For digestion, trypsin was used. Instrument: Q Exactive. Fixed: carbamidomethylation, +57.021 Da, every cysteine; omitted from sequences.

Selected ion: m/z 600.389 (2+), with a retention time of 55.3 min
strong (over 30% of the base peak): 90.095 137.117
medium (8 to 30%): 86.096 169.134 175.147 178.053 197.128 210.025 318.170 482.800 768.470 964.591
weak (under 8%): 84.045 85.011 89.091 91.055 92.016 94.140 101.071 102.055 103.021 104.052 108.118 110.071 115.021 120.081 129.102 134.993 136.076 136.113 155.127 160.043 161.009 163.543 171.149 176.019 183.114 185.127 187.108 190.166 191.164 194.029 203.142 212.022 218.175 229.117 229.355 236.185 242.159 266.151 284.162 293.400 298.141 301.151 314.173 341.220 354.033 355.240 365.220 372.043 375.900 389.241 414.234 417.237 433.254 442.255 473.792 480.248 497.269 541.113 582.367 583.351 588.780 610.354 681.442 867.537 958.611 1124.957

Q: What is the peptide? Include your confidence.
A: K(+8.01)VPVSVNLLSK(+8.01) (prob. 0.99)

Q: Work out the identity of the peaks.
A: 86.096 = Imm-L/I, 137.117 = y1-H2O, 155.127 = y1, 218.175 = b2-H2O, 236.185 = b2, 242.159 = y2, 266.151 = int. PVS-H2O, 284.162 = int. PVS, 301.151 = int. SVN, 341.220 = y6(2+), 355.240 = y3, 414.234 = int. SVNL, 473.792 = y9-H2O(2+), 482.800 = y9(2+), 497.269 = int. PVSVN, 582.367 = y5, 610.354 = int. PVSVNL, 681.442 = y6, 768.470 = y7, 867.537 = y8, 958.611 = b9, 964.591 = y9

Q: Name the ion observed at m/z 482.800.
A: The identity of the m/z 482.800 peak is y9(2+): the last 9 residues (PVSVNLLSK), charge 2+.

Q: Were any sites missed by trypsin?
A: No missed cleavages.